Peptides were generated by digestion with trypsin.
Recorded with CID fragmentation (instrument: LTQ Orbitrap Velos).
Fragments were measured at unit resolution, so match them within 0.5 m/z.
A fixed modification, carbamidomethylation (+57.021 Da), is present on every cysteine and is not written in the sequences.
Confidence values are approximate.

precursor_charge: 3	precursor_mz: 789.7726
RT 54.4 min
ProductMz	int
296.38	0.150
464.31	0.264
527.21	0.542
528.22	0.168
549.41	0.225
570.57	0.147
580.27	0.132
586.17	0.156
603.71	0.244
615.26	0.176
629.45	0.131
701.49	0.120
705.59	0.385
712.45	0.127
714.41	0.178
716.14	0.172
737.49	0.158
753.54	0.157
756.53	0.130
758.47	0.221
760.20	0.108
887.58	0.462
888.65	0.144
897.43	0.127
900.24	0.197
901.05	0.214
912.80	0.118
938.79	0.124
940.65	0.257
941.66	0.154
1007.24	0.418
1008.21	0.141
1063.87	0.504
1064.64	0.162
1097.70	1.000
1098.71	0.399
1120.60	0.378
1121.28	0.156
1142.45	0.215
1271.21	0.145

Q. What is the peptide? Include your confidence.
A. KLITINQEW(ox)KPIEELQNVR
Confidence: 90%

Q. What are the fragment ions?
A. y9++ = 549.41, y5 = 629.45, y11-H2O++ = 705.59, y11++ = 714.41, y6 = 758.47, y7 = 887.58, y7 iso1 = 888.65, y14++ = 900.24, b8 = 940.65, b8 iso1 = 941.66, y16++ = 1007.24, y17++ = 1063.87, y9 = 1097.70, y9 iso1 = 1098.71, y18++ = 1120.60

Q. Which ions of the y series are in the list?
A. y5, y6, y7, y9, y11, y14, y16, y17 and y18.

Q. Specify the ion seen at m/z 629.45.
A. The ion at m/z 629.45 is y5, corresponding to the last 5 residues (LQNVR), charge 1+.

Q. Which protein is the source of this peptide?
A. Normal mucosa of esophagus-specific gene 1 protein (A0A8D1GCT8), residues 105 to 123; the same sequence is also encoded elsewhere (other genes: 3).

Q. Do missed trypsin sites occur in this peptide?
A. 1, on the C-terminal side of K1.